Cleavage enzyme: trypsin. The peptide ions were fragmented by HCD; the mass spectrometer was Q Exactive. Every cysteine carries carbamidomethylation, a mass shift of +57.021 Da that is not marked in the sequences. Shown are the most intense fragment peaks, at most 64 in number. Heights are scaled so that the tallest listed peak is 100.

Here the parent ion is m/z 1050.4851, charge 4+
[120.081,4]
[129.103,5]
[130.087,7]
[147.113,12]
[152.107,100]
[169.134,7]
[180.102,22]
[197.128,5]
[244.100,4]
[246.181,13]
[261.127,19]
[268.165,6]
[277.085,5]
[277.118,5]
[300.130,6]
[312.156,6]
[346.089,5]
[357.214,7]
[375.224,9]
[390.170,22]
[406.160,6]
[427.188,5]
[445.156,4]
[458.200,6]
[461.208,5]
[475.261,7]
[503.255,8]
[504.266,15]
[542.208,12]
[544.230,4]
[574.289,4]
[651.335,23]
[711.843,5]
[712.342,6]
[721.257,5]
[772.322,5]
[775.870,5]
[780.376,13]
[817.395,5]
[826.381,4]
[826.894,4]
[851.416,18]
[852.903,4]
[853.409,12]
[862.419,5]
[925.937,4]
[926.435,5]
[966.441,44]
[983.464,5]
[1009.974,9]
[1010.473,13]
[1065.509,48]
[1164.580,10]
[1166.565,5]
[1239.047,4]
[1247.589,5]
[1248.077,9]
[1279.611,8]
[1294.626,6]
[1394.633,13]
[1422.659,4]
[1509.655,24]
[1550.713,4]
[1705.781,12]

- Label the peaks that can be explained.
  147.113 = y1 +K, 246.181 = y2 +V, 375.224 = y3 +E, 504.266 = y4 +E, 651.335 = y5 +F, 780.376 = y6 +E, 851.416 = y7 +A, 966.441 = y8 +D, 1065.509 = y9 +V, 1164.580 = y10 +V, 1279.611 = y11 +D, 1394.633 = y12 +D, 1509.655 = y13 +D, 1705.781 = y14 +K[Crotonyl], 1239.047 = y23++, 261.127 = b2 +LM[Oxidation], 390.170 = b3 +E, 503.255 = b4 +I, 574.289 = b5 +A, 1166.565 = b10, 1294.626 = b11 +Q, 1422.659 = b12 +Q, 711.843 = b12++, 775.870 = b13++ +Q, 925.937 = b17++, 983.464 = b18++ +D, 1247.589 = b24++, 129.103 = y1-H2O, 130.087 = y1-NH3, 357.214 = y3-H2O, 197.128 = b2-CH4SO, 817.395 = b14-H2O++, 852.903 = b15-H2O++, 1009.974 = b19-H2O++, 1010.473 = b19-NH3++, 475.261 = a4, 268.165 = internal AK[Crotonyl], 277.085 = internal M[Oxidation]E, 277.118 = internal EF, 300.130 = internal ANN, 312.156 = internal K[Crotonyl]D, 346.089 = internal DDD, 406.160 = internal EFE, 445.156 = internal DDDV, 461.208 = internal M[Oxidation]EIA, 542.208 = internal K[Crotonyl]DDD, 120.081 = immonium F, 712.342 = b12++ isotope, 926.435 = b17++ isotope

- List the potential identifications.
  * LM[Oxidation]EIAQQQHAQQQTAGADASANNAK[Crotonyl]DDDVVDAEFEEVK | 0.99

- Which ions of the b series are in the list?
  b2, b3, b4, b5, b10, b11, b12, b13, b17, b18 and b24.

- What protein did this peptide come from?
  Chaperone protein DnaK (dnaK, P0A6Z0), residues 598 to 635.

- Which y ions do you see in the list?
  y1, y2, y3, y4, y5, y6, y7, y8, y9, y10, y11, y12, y13, y14 and y23.